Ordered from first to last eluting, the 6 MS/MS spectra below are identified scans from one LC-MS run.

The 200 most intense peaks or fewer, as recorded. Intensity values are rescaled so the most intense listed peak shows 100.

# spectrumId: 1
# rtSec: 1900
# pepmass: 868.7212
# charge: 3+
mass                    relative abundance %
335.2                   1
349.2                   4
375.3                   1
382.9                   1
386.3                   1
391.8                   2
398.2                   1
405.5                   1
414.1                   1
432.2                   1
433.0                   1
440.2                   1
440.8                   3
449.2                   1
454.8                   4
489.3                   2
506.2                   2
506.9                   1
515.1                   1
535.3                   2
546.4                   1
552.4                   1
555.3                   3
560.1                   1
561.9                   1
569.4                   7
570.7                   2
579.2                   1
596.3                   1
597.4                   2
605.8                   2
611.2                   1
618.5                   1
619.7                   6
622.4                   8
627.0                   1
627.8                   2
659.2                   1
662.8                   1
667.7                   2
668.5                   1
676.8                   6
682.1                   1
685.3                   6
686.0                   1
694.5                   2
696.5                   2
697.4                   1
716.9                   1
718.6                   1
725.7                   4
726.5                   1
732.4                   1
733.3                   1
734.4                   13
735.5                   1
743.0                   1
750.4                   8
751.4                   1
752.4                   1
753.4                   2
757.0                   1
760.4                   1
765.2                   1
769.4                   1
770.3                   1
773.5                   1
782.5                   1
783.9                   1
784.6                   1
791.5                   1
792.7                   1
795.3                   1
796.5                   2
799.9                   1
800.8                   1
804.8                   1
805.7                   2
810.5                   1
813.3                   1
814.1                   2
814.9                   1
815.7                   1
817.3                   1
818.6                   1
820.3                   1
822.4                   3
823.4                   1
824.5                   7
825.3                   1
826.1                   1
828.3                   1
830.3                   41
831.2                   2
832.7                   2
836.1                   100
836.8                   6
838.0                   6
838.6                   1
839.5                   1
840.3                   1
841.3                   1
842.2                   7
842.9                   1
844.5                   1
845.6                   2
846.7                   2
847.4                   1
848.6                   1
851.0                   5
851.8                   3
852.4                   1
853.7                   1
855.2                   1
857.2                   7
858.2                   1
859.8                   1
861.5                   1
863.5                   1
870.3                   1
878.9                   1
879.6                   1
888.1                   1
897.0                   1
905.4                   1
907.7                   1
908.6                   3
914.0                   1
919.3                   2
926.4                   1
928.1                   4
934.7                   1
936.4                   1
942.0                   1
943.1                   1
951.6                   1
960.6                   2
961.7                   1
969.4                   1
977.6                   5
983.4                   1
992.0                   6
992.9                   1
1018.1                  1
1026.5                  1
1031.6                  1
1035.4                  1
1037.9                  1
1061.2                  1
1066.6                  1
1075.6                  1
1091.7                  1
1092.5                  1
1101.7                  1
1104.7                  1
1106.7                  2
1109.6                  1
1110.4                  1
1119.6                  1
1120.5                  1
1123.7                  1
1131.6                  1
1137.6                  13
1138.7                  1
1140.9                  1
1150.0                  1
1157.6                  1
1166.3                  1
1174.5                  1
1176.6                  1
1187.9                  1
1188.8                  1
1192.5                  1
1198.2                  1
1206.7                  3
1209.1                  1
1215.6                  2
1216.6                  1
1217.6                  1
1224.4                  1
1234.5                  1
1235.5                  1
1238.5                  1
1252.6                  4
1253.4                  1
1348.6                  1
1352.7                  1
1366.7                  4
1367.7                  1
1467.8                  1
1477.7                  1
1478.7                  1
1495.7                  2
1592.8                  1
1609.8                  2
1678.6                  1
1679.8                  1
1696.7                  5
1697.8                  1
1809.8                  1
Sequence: (+229.16)-RNS(+79.97)QISNENDC(+57.02)NLQSC(+57.02)SLR, probability 0.95
Elemental formula: C95[13C]4H168N34[15N]O41PS2; Monoisotopic mass: 2603.1421 Da; Backbone bonds with an ion: 8 of 18; Protein match: RecQ-mediated genome instability protein 1 (RMI1, Q9H9A7)
Peak identities: 349.2 (b4-98^2) | 454.8 (b5^2) | 535.3 (y4) | 555.3 (b7^2) | 570.7 (b8-98^2) | 622.4 (y5) | 676.8 (b9^2) | 685.3 (b10-98^2) | 734.4 (b10^2) | 750.4 (y6) | 751.4 (y6+i) | 796.5 (y13-18^2) | 822.4 (b12-98^2) | 836.1 (parent-98^3) | 908.6 (b5) | 928.1 (b13^2) | 992.0 (b14^2) | 1137.6 (y9) | 1138.7 (y9+i) | 1206.7 (b18-18^2) | 1252.6 (y10) | 1366.7 (y11) | 1367.7 (y11+i) | 1495.7 (y12) | 1696.7 (y14) | 1697.8 (y14+i)

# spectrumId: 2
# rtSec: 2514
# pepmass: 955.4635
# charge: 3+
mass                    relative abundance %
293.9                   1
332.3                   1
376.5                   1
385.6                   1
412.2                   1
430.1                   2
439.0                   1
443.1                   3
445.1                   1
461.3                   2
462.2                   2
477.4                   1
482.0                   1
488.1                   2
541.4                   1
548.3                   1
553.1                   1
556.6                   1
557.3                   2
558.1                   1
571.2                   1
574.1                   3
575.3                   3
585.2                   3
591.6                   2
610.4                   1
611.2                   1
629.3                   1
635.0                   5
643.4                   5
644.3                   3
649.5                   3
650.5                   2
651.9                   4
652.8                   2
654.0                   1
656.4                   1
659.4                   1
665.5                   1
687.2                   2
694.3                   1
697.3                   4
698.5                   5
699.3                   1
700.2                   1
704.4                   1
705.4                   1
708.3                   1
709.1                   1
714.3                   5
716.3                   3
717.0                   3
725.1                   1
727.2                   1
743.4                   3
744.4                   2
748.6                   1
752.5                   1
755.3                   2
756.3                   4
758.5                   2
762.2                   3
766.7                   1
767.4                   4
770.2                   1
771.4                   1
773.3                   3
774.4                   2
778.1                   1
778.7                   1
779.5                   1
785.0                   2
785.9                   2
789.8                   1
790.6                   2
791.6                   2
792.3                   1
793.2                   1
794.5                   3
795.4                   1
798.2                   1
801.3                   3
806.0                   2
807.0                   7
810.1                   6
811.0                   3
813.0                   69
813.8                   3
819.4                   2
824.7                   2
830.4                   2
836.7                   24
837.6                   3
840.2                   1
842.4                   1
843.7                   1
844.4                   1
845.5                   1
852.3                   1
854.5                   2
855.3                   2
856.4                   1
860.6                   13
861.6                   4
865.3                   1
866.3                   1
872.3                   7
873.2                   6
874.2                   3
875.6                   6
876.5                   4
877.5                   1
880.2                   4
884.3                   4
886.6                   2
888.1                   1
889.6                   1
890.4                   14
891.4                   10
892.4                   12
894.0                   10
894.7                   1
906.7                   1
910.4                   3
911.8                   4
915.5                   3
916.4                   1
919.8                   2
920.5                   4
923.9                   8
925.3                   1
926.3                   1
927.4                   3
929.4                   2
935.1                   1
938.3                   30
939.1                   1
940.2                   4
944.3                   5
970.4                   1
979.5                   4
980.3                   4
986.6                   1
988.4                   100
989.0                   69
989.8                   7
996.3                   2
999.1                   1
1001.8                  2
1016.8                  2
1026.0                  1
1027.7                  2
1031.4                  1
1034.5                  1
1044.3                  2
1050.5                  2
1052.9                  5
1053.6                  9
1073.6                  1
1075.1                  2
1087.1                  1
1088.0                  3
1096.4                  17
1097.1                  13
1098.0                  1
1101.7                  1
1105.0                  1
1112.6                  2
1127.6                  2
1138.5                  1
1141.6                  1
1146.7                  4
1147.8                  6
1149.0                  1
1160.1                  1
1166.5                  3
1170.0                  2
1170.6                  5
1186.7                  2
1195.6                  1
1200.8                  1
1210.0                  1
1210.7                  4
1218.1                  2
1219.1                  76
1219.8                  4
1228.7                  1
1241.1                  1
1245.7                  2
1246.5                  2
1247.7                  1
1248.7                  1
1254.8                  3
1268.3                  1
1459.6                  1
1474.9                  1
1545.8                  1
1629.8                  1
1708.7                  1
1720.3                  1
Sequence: GEGDAPFSEPGTTSTQRPSSPETATK(+229.16), probability 0.99
Elemental formula: C117[13C]4H191N32[15N]O47; Monoisotopic mass: 2863.3675 Da; Backbone bonds with an ion: 8 of 25; Protein match: Serine/arginine repetitive matrix protein 2 (SRRM2, Q9UQ35)
Peak identities: 430.1 (b5) | 649.5 (y4) | 810.1 (y13^2) | 860.6 (y14^2) | 872.3 (b9-18) | 875.6 (y6) | 890.4 (b9) | 988.4 (y17^2) | 1096.4 (y19^2) | 1146.7 (y9) | 1218.1 (y21^2)

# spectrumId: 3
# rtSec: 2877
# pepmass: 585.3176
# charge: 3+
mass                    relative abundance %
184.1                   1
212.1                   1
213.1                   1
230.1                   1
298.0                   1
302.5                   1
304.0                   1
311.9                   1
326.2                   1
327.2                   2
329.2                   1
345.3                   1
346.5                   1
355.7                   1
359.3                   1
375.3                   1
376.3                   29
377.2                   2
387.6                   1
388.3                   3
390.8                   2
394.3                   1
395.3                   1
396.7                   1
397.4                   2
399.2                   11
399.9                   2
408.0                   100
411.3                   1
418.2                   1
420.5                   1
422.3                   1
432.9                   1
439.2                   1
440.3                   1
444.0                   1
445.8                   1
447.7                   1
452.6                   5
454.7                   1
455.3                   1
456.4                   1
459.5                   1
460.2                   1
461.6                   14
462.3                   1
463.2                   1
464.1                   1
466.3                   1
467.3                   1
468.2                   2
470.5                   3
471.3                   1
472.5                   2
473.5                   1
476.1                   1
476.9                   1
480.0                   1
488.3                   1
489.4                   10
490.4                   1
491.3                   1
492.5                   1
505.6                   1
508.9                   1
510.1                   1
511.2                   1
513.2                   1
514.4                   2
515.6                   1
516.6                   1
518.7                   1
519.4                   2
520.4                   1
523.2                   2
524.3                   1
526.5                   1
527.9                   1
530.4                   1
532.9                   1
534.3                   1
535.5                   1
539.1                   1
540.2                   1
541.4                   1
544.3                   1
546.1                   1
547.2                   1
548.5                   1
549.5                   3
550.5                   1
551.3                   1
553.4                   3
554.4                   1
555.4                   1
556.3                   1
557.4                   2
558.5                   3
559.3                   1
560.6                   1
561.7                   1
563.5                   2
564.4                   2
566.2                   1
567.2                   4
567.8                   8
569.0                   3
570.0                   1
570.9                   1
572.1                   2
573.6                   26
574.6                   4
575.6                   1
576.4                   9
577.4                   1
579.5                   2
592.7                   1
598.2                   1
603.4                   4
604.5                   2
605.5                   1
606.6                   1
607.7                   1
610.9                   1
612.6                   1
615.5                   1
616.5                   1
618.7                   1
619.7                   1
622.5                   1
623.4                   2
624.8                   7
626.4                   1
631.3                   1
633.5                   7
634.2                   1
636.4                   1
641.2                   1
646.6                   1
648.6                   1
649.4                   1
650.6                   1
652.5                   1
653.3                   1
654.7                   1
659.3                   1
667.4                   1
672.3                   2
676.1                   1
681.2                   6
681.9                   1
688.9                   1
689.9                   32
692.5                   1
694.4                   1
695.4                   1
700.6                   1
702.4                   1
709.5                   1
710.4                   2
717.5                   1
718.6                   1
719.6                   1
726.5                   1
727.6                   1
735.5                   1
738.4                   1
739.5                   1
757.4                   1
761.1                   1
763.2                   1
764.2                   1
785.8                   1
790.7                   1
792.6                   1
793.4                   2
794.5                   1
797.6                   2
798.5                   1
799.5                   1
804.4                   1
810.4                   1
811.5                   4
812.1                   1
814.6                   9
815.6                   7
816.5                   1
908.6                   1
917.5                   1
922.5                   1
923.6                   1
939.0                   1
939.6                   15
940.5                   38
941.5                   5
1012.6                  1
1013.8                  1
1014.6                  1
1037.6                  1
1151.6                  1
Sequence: (+229.16)-Q(+0.98)TYSTEPNNLK(+229.16), probability 0.95
Elemental formula: C71[13C]8H126N16[15N]2O26; Monoisotopic mass: 1752.9300 Da; Backbone bonds with an ion: 6 of 10; Protein match: Large ribosomal subunit protein eL28 (RPL28, P46779)
Peak identities: 376.3 (y1) | 377.2 (y1+i) | 408.0 (y5^2) | 489.4 (y2) | 490.4 (y2+i) | 557.4 (y8-18^2) | 576.4 (b8^2) | 603.4 (y3) | 633.5 (b9^2) | 689.9 (b10^2) | 710.4 (b4) | 797.6 (y5-17) | 798.5 (y5-17+i) | 811.5 (b5) | 814.6 (y5) | 940.5 (b6) | 941.5 (b6+i)

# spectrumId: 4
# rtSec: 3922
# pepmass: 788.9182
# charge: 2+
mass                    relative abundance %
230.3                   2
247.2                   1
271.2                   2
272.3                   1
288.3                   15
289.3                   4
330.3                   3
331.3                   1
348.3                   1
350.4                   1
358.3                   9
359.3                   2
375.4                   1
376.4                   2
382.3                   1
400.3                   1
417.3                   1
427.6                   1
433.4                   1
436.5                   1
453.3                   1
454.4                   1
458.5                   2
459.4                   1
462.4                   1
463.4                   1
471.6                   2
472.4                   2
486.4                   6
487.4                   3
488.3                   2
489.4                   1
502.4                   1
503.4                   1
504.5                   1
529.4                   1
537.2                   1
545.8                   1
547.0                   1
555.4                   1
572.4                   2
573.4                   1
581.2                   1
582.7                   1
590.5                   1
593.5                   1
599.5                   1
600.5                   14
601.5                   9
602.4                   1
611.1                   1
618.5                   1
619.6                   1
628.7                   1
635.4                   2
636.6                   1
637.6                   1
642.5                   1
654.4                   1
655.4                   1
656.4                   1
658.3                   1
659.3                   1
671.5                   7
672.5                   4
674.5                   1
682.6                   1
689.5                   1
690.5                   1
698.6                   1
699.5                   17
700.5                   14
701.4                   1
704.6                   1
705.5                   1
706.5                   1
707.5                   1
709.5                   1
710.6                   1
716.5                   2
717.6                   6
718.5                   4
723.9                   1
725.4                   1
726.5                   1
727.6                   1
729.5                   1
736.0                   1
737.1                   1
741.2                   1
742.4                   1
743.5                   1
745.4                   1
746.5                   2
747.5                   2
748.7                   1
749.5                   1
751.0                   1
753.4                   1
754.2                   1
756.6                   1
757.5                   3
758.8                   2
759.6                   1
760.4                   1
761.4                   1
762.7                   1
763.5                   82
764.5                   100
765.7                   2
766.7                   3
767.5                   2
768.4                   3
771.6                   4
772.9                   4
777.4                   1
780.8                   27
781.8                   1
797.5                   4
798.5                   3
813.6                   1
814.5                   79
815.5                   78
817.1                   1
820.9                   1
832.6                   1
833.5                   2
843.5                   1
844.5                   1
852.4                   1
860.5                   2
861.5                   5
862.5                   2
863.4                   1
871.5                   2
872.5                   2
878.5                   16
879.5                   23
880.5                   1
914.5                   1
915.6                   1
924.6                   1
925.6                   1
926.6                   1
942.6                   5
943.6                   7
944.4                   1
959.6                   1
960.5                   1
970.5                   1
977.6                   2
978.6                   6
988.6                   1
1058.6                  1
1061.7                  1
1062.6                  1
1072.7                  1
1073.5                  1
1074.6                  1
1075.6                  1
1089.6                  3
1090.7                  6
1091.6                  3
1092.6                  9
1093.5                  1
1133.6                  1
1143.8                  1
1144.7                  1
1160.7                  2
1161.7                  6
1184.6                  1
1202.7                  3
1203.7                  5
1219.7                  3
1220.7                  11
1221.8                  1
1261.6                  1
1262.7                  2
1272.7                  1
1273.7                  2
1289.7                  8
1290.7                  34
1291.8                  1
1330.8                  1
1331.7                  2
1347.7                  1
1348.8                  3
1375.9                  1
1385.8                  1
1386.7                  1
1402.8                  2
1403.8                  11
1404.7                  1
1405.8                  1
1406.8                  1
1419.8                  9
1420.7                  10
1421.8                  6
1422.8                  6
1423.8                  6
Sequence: (+229.16)-QQNVN(+0.98)GAFAELR, probability 0.99
Elemental formula: C65[13C]4H110N19[15N]O22; Monoisotopic mass: 1575.8208 Da; Backbone bonds with an ion: 10 of 11
Peak identities: 288.3 (y2) | 330.3 (a1) | 358.3 (b1) | 359.3 (b1+i) | 486.4 (b2) | 487.4 (b2+i) | 572.4 (a3) | 600.5 (b3) | 671.5 (a4) | 699.5 (b4) | 746.5 (y7-17) | 763.5 (y7) | 780.8 (parent-17^2) | 797.5 (b5-17) | 814.5 (b5) | 860.5 (y8-18) | 861.5 (y8-17) | 862.5 (y8-17+i) | 878.5 (y8) | 942.6 (b7) | 977.6 (y9) | 1089.6 (b8) | 1160.7 (b9) | 1202.7 (y11-17) | 1219.7 (y11) | 1289.7 (b10) | 1402.8 (b11)

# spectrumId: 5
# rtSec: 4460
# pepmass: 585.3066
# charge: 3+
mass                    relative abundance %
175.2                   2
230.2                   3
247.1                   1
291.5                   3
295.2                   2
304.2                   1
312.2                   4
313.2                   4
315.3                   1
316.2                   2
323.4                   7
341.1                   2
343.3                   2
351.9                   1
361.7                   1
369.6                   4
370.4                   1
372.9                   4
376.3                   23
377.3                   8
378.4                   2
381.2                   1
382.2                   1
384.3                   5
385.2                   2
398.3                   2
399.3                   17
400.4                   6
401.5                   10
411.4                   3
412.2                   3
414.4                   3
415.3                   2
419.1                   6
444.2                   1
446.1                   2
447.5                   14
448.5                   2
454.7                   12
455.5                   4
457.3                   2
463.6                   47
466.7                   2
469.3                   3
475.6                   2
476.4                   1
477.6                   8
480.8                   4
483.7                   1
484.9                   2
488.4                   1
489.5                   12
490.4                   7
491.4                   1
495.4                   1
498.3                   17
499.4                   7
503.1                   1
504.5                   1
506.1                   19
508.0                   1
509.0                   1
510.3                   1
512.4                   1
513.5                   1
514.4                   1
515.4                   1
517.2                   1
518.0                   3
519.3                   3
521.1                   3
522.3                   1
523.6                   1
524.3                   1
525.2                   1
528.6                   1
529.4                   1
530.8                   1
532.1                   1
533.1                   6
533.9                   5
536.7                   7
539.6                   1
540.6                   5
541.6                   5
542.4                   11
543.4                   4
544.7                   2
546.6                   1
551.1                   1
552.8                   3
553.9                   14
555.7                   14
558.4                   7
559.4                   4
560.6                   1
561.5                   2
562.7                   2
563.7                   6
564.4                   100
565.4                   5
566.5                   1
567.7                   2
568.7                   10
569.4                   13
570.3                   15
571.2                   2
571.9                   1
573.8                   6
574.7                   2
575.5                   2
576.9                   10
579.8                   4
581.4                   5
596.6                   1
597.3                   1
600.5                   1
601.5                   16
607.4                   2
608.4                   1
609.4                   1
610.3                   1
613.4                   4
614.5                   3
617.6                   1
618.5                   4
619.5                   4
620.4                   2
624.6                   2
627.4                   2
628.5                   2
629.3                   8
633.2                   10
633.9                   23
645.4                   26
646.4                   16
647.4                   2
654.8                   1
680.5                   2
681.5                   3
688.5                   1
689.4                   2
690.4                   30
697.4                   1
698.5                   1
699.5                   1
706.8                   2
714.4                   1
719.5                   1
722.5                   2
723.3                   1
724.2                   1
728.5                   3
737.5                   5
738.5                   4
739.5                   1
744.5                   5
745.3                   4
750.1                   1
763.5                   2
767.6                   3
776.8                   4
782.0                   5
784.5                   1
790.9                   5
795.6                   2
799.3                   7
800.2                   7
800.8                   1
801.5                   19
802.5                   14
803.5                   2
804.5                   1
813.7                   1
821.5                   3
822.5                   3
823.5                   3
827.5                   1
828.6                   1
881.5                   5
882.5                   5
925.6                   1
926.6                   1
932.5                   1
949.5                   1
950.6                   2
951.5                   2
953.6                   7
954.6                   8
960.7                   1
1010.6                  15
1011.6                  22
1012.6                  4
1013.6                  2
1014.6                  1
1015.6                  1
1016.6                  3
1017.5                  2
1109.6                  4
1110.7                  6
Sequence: (+229.16)-QSAEVQGSLALVS(+79.97)R, probability 0.90
Elemental formula: C68[13C]4H126N20[15N]O27P; Monoisotopic mass: 1752.8974 Da; Backbone bonds with an ion: 5 of 13; Protein match: Ras association domain-containing protein 7 (RASSF7, Q02833)
Peak identities: 175.2 (y1) | 343.3 (y3-98) | 498.3 (b3-18) | 506.1 (y9^2) | 555.7 (y10^2) | 645.4 (b4) | 744.5 (b5) | 882.5 (y8) | 1010.6 (y9) | 1011.6 (y10-98) | 1012.6 (y10-98+i) | 1016.6 (b8) | 1109.6 (y10)

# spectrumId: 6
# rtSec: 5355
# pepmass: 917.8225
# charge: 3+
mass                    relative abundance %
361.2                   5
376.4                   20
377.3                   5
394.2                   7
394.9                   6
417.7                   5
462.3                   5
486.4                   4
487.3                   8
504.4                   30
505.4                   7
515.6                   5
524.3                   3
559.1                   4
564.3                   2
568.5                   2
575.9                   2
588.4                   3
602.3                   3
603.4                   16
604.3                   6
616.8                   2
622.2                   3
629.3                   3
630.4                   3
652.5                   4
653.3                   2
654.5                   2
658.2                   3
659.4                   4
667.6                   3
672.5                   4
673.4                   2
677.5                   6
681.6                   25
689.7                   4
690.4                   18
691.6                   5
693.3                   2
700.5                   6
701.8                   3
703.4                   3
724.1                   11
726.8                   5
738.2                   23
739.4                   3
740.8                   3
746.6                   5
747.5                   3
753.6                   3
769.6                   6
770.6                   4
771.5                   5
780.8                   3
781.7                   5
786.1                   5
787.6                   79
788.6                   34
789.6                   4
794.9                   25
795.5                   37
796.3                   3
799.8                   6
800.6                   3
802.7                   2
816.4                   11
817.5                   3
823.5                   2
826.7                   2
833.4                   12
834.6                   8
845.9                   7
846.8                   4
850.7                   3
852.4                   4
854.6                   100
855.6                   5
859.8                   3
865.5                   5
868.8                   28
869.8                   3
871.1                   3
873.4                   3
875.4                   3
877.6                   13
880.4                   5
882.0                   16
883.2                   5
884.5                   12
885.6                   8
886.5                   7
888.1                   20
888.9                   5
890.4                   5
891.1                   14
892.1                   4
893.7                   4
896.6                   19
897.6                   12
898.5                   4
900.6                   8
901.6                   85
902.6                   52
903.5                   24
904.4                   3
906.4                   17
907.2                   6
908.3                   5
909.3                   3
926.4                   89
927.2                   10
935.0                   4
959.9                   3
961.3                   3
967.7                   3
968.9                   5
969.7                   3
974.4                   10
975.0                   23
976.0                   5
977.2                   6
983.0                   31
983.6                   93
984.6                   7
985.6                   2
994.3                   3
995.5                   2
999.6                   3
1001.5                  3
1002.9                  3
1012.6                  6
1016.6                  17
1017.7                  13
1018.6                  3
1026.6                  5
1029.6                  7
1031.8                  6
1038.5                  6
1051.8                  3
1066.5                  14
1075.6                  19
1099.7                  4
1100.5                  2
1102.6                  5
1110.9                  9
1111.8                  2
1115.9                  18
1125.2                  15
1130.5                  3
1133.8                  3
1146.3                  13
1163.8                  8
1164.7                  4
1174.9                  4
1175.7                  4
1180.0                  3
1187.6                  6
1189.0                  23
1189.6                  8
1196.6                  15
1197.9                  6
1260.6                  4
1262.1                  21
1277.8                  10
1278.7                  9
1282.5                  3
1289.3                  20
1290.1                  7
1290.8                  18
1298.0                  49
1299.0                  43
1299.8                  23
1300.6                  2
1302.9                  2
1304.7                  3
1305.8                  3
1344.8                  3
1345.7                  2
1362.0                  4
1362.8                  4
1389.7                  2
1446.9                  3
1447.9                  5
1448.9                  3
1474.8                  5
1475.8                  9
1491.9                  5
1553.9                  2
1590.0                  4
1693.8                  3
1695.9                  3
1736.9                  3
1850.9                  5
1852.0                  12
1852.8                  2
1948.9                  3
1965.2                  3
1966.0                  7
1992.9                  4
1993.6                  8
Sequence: (+229.16)-MTSQRPVSSTGINFDNPSVQK(+229.16), probability 0.99
Elemental formula: C112[13C]8H197N31[15N]2O38S; Monoisotopic mass: 2750.4427 Da; Backbone bonds with an ion: 16 of 20; Protein match: Nuclear receptor coactivator 5 (NCOA5, Q9HCD5)
Peak identities: 361.2 (b1) | 376.4 (y1) | 377.3 (y1+i) | 462.3 (b2) | 487.3 (y2-17) | 504.4 (y2) | 505.4 (y2+i) | 603.4 (y3) | 604.3 (y3+i) | 677.5 (b4) | 681.6 (b11^2) | 690.4 (y4) | 691.6 (y4+i) | 738.2 (b12^2) | 787.6 (y5) | 788.6 (y5+i) | 794.9 (b13^2) | 816.4 (b5-17) | 817.5 (b5-17+i) | 833.4 (b5) | 834.6 (b5+i) | 868.8 (b14^2) | 884.5 (y6-17) | 885.6 (y6-17+i) | 901.6 (y6) | 902.6 (y6+i) | 926.4 (b15^2) | 983.0 (b16^2) | 1016.6 (y7) | 1017.7 (y7+i) | 1029.6 (b7) | 1163.8 (y8) | 1164.7 (y8+i) | 1189.0 (b20^2) | 1277.8 (y9) | 1278.7 (y9+i) | 1304.7 (b10) | 1447.9 (y11) | 1448.9 (y11+i) | 1474.8 (b12) | 1850.9 (b15) | 1965.2 (b16)

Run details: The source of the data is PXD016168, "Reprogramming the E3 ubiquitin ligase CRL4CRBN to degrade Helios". Species: Homo sapiens. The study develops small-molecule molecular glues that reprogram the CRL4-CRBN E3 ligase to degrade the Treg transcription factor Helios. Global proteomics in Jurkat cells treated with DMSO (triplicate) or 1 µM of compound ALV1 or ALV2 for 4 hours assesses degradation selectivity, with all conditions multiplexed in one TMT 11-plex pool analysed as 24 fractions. The sample: run type: fraction series; strain: Jurkat; material: cells; health: T-cell acute lymphoblastic leukemia cell line; time: 4 hours; tmt channels: vehicle (DMSO) x3, ALV1 1 µM, ALV2 1 µM; fraction: 14. Digestion protease: trypsin. Acquired on Orbitrap Fusion Lumos with CID. The fragment scans are low resolution (about ±0.5 m/z).